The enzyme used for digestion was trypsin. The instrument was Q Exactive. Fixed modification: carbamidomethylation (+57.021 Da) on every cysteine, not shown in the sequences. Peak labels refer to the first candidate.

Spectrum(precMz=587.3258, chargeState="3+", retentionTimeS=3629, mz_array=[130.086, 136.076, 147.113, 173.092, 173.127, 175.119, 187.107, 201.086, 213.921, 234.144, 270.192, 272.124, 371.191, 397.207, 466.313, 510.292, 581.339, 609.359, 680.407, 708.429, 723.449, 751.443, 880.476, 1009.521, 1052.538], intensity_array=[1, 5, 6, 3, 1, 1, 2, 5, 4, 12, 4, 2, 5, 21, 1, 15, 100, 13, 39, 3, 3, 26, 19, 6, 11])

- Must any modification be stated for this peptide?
  Nope.

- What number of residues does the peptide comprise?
  Length: 16 residues.

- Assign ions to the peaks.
  147.113 = y(1)+ | 234.144 = y(2)+ | 397.207 = y(3)+ | 510.292 = y(4)+ | 609.359 = y(5)+ | 708.429 = y(6)+ | 1009.521 = y(9)+ | 270.192 = b(2)+ | 466.313 = b(4)+ | 581.339 = b(5)+ | 680.407 = b(6)+ | 751.443 = b(7)+ | 1052.538 = b(10)+ | 130.086 = y(1)-NH3+ | 175.119 = b(3)-H2O++ | 723.449 = a(7)+ | 880.476 = p++ | 173.092 = int(AE-CO) | 201.086 = int(AE) | 272.124 = int(GDV) | 371.191 = int(GDVV) | 136.076 = immonium Y

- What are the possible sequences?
  RIPVDVAEGDVVIYSK
How sure: secure, 99%
Other contenders: none

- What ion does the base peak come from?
  For m/z 581.339, the assignment is b(5)+: the first 5 residues (RIPVD), charge 1+.